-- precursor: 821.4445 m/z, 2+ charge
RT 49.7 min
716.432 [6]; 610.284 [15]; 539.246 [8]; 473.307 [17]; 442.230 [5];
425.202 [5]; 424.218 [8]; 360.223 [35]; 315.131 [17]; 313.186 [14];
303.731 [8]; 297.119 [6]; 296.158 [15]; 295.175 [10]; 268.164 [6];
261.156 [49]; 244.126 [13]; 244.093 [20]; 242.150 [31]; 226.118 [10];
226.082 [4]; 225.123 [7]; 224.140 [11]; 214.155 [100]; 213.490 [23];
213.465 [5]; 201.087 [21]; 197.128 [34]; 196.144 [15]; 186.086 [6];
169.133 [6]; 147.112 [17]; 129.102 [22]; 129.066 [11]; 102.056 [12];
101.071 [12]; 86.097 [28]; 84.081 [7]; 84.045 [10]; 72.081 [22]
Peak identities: 72.081 -> imm. V, 84.045 -> imm. E-18, 84.081 -> imm. K-17, 86.097 -> imm. L/I, 101.071 -> a1, 102.056 -> imm. E, 129.066 -> internal AG, 129.102 -> y1-18, 147.112 -> y1, 186.086 -> internal NA, 201.087 -> internal AE, 214.155 -> a2, 224.140 -> b2-18, 225.123 -> b2-17, 226.082 -> internal EN-18, 242.150 -> b2, 244.093 -> internal EN, 244.126 -> y2-17, 261.156 -> y2, 295.175 -> b3-18, 296.158 -> b3-17, 297.119 -> internal AEN-18, 313.186 -> b3, 315.131 -> internal AEN, 360.223 -> y3, 424.218 -> b4-18, 425.202 -> b4-17, 442.230 -> b4, 473.307 -> y4, 539.246 -> b5-17, 610.284 -> b6-17, 716.432 -> y7
Proposed sequence: QIAENAGLEGSVIVNK
Probability: 99%
Other candidates: none close
Theoretical neutral mass: 1640.8733 Da | Precursor mass error: +0.7 ppm | Explained intensity: 84% | Cleavages seen: 8 of 15 | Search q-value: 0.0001 | Protein: Chaperonin GroEL (groEL, A0A3F3GZF0) | Species: Fructobacillus tropaeoli | Precursor neutral mass: 1640.874 Da | Order not fixed by the main ion series: Q1-I2, N5-E9, G10-V12

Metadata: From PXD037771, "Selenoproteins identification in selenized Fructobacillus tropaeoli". The specimen is from Fructobacillus tropaeoli. Experimental condition: strain: CRL 2034; material: cell-free extract; medium: MRSf; time: 24 h growth; extract: size-exclusion chromatography selenium peak fraction, trypsin digest. The proteins underwent trypsin digestion. Which instrument and fragmentation? Q Exactive HF and HCD.